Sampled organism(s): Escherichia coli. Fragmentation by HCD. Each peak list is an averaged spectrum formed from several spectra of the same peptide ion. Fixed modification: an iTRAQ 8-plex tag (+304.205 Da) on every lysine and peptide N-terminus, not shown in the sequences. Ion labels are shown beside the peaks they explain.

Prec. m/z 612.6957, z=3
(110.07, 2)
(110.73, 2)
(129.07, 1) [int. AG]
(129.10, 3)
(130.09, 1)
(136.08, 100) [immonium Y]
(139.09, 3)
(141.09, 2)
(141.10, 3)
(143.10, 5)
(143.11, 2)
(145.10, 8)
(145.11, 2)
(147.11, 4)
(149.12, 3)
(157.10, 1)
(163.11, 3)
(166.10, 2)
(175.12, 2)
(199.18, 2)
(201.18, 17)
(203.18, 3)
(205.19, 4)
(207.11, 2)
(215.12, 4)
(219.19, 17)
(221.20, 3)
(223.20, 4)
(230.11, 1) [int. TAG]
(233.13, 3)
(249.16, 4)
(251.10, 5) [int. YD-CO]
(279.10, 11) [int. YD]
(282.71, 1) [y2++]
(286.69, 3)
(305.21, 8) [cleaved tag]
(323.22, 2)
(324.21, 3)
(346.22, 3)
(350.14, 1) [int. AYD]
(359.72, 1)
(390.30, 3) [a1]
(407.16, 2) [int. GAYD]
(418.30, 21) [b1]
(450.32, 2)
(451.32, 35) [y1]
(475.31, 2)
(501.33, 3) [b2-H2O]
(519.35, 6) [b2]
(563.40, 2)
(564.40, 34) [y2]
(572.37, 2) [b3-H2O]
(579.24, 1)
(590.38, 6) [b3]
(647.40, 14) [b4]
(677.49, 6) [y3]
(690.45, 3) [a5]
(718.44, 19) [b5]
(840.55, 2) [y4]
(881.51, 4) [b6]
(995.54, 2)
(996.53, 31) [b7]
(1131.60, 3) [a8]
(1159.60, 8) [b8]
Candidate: ITAGAYDYILK (very high)
Mods: only the fixed ones
Chemical formula: C72[13C]14H138N18[15N]2O23
Stretches of unproven order: none